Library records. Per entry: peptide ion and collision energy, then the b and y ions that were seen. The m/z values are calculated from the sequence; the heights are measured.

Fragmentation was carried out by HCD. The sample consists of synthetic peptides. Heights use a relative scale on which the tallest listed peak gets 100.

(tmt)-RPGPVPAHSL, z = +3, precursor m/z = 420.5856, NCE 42
(110.071,100)[imm(H)] (132.102,8)[y1] (193.639,1)[b1 2+] (219.134,4)[y2] (270.676,6)[b3 2+]
(319.203,8)[b4 2+] (356.193,1)[y3] (368.737,22)[b5 2+] (386.271,4)[b1] (417.263,43)[b6 2+]
(452.782,25)[b7 2+] (540.346,1)[b3] (637.398,1)[b4] (736.467,6)[b5] (904.557,1)[b7]

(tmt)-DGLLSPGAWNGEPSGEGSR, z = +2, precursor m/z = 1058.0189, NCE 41
(175.119,25)[y1] (262.151,3)[y2] (319.172,29)[y3] (345.197,54)[b1] (402.219,95)[b2]
(448.215,3)[y4] (505.237,8)[y5] (515.303,100)[b3] (592.269,4)[y6] (628.387,38)[b4]
(689.321,55)[y7] (715.419,24)[b5] (812.472,1)[b6] (818.364,3)[y8] (869.493,10)[b7]
(875.385,10)[y9] (940.530,7)[b8] (989.428,4)[y10] (1126.609,2)[b9] (1175.508,5)[y11]
(1246.545,2)[y12] (1303.566,4)[y13] (1400.619,11)[y14] (1487.651,3)[y15] (1600.735,2)[y16]
(1770.841,3)[y18]

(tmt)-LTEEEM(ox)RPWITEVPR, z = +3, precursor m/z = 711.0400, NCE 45
(175.119,91)[y1] (272.172,74)[y2] (301.169,3)[y5 2+] (343.254,63)[b1] (371.240,58)[y3]
(444.302,29)[b2] (499.277,4)[y8 2+] (500.283,19)[y4] (573.345,67)[b3] (577.327,12)[y9 2+]
(601.330,46)[y5] (650.845,4)[y10 2+] (702.387,81)[b4] (709.353,2)[b9 2+] (714.414,36)[y6]
(831.430,58)[b5] (900.494,27)[y7] (930.474,3)[b13 2+] (997.547,100)[y8]

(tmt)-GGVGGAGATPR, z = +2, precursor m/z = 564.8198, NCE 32
(175.119,26)[y1] (272.172,26)[y2] (287.192,12)[b1] (344.213,12)[b2] (443.282,21)[b3]
(500.303,8)[b4] (501.278,6)[y5] (557.324,14)[b5] (628.362,15)[b6] (629.337,8)[y7]
(685.383,27)[b7] (686.358,38)[y8] (756.420,49)[b8] (842.448,14)[y10] (857.468,100)[b9]

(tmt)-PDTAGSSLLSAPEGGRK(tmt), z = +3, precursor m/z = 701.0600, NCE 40
(323.714,39)[y4 2+] (376.276,65)[y1] (388.235,3)[y5 2+] (436.761,34)[y6 2+] (442.250,79)[b2]
(472.280,14)[y7 2+] (515.796,16)[y8 2+] (543.298,28)[b3] (572.338,14)[y9 2+] (589.398,3)[y3]
(614.335,28)[b4] (628.880,6)[y10 2+] (646.420,29)[y4] (671.356,27)[b5] (715.912,6)[y12 2+]
(744.423,13)[y13 2+] (758.388,36)[b6] (775.462,6)[y5] (779.941,9)[y14 2+] (830.465,36)[y15 2+]
(845.420,89)[b7] (863.452,10)[b16 2+] (872.515,100)[y6] (887.978,5)[y16 2+] (943.552,31)[y7]
(958.504,63)[b8] (1030.584,71)[y8] (1071.588,21)[b9] (1143.668,31)[y9] (1158.620,16)[b10]
(1229.657,6)[b11] (1256.752,11)[y10] (1343.784,9)[y11] (1430.816,8)[y12] (1455.753,2)[b13]
(1487.838,18)[y13] (1558.875,7)[y14] (1659.923,2)[y15] (1774.950,3)[y16]

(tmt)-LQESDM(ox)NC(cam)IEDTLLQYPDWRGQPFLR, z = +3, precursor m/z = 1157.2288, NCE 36
(175.119,24)[y1] (288.203,3)[y2] (343.254,17)[b1] (437.256,2)[y7 2+] (471.313,14)[b2]
(530.296,100)[y8 2+] (532.324,13)[y4] (600.355,17)[b3] (636.336,5)[y10 2+] (660.383,3)[y5]
(687.387,5)[b4] (717.404,14)[y6] (717.867,3)[y11 2+] (781.897,3)[y12 2+] (802.414,29)[b5]
(838.439,5)[y13 2+] (894.981,3)[y14 2+] (945.505,41)[y15 2+] (949.450,5)[b6] (1003.018,5)[y16 2+]
(1059.585,19)[y8] (1063.493,5)[b7] (1067.539,2)[y17 2+] (1223.523,3)[b8] (1261.118,3)[y20 2+]
(1271.664,5)[y10] (1336.607,3)[b9]

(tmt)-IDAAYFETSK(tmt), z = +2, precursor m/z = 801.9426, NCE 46
(343.254,23)[b1] (376.276,13)[y1] (458.281,100)[b2] (463.308,10)[y2] (529.318,44)[b3]
(564.355,8)[y3] (600.355,35)[b4] (693.398,3)[y4] (763.419,11)[b5] (840.466,2)[y5]
(910.487,3)[b6] (1003.530,1)[y6] (1039.530,2)[b7]

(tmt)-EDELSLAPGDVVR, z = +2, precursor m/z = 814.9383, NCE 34
(175.119,65)[y1] (274.187,8)[y2] (359.213,28)[b1] (373.256,100)[y3] (474.240,64)[b2]
(488.283,4)[y4] (545.304,2)[y5] (603.282,39)[b3] (642.357,33)[y6] (713.394,19)[y7]
(716.366,23)[b4] (803.398,34)[b5] (826.478,11)[y8] (913.510,17)[y9] (916.482,27)[b6]
(987.520,44)[b7] (1026.594,13)[y10] (1155.637,16)[y11] (1256.621,11)[b10] (1270.664,8)[y12]
(1355.689,2)[b11]

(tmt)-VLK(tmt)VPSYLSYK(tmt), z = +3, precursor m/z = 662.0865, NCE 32
(329.239,16)[b1] (376.276,20)[y1] (400.294,31)[b3 2+] (442.323,8)[b2] (449.828,100)[b4 2+]
(498.355,3)[b5 2+] (539.339,14)[y2] (541.871,23)[b6 2+] (543.805,7)[y7 2+] (623.402,36)[b7 2+]
(626.371,37)[y3] (679.944,40)[b8 2+] (723.460,16)[b9 2+] (739.455,19)[y4] (771.968,8)[y9 2+]
(799.581,6)[b3] (804.992,5)[b10 2+] (828.510,32)[y10 2+] (898.649,11)[b4] (902.518,11)[y5]
(989.551,7)[y6] (1086.603,58)[y7] (1185.672,5)[y8] (1245.797,2)[b7] (1358.881,1)[b8]

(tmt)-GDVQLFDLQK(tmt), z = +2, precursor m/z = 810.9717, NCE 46
(287.192,8)[b1] (376.276,17)[y1] (402.219,100)[b2] (501.287,27)[b3] (504.334,7)[y2]
(617.418,9)[y3] (629.346,47)[b4] (732.445,3)[y4] (742.430,10)[b5] (879.514,2)[y5]
(889.498,3)[b6] (1004.525,12)[b7]

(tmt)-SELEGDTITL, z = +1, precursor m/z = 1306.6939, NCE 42
(233.150,2)[y2] (317.202,45)[b1] (446.245,100)[b2] (559.329,23)[b3] (688.371,20)[b4]
(745.393,6)[b5] (860.420,49)[b6] (961.468,4)[b7]

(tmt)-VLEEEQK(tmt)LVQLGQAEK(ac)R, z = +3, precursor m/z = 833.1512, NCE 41
(175.119,80)[y1] (329.239,100)[b1] (345.224,90)[y2] (442.323,43)[b2] (474.267,7)[y3]
(545.304,13)[y4] (571.365,50)[b3] (657.887,62)[b7 2+] (700.408,50)[b4] (714.429,31)[b8 2+]
(730.384,42)[y6] (763.963,31)[b9 2+] (827.993,13)[b10 2+] (829.450,28)[b5] (843.468,24)[y7]
(957.509,18)[b6] (971.527,26)[y8] (1070.595,26)[y9] (1183.679,15)[y10]

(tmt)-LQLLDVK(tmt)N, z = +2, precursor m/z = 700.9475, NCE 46
(343.254,72)[b1] (471.313,100)[b2] (490.319,28)[y2] (584.397,38)[b3] (589.387,35)[y3]
(697.481,14)[b4] (704.414,20)[y4] (812.508,67)[b5] (817.498,10)[y5] (911.576,7)[b6]
(930.582,6)[y6] (1058.641,2)[y7]